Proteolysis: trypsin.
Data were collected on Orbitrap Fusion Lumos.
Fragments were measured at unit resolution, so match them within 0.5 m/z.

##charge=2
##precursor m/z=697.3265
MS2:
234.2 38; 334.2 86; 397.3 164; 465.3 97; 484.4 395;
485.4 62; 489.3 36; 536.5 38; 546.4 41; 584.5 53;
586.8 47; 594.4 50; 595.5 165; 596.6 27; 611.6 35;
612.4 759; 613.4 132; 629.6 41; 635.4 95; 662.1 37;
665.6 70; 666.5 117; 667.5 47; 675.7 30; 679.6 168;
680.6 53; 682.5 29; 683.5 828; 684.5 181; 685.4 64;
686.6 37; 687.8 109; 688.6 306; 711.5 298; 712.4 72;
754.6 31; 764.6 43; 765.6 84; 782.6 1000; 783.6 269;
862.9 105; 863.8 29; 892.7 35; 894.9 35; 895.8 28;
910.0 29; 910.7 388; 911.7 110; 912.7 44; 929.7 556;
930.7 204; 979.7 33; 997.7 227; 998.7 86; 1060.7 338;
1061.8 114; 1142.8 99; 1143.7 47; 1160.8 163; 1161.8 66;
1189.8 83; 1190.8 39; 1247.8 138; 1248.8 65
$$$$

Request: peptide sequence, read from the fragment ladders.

For the precursor at m/z 697.3265 in charge state 2+, the neutral mass is 1392.638 Da.

y series (read from the C-terminus; start 19.018, water plus a proton):
y2 234.2: +215.2 = a gap that could be K/Q + S, or N + T
y3 397.3: +163.1 = Y
y4 484.4: +87.1 = S
y6 683.5: +199.1 = a gap that could be A + K/Q
y7 782.6: +99.1 = V
y8 929.7: +147.1 = F
y9 1060.7: +131.0 = M
y10 1189.8: +129.1 = E
Subtracting the last y ion from MH+: 203.8 = a gap that could be C + T, or F + G, or G + M(+15.99)

The b series goes from the N-terminus, and its starting value is a proton (1.007):
b ion 334.2: +333.2 = a gap that could be F + W, or M(+15.99) + W
b ion 465.3: +131.1 = M
b ion 711.5: +246.2 = a gap that could be D + M, or F + V, or M(+15.99) + V
b ion 910.7: +199.2 = a gap that could be A + K/Q
b ion 997.7: +87.0 = S
b ion 1160.8: +163.1 = Y
b ion 1247.8: +87.0 = S
From the last b ion up to MH+ less water: 127.8 = K/Q

Partial sequence: [gap 203.8]EMFV[gap 199.2]SYS(K/Q).

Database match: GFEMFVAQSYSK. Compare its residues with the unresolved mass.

203.8: GF, 204.090 by calculation
199.2: AQ, 199.096 by calculation
Calculated mass 1392.638 Da; observed 1392.638 Da.

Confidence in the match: almost certain, 99%
Ions assigned: y2 (234.2), b3 (334.2), y3 (397.3), b4 (465.3), y4 (484.4), y4 13C (485.4), a5 (584.5), y10^2 or y5-17 (595.5), b5 or y5 (612.4), y6-18 (665.6), y6-17 (666.5), y6-17 13C (667.5), y6 (683.5), y6 13C (684.5), prec-18^2 (688.6), b6 (711.5), b6 13C (712.4), a7 (754.6), y7-17 (765.6), y7 (782.6), y7 13C (783.6), b8-18 (892.7), b8 (910.7), b8 13C (911.7), y8 (929.7), y8 13C (930.7), b9-18 (979.7), b9 (997.7), b9 13C (998.7), y9 (1060.7), y9 13C (1061.8), b10-18 (1142.8), b10 (1160.8), b10 13C (1161.8), y10 (1189.8), y10 13C (1190.8), b11 (1247.8), b11 13C (1248.8)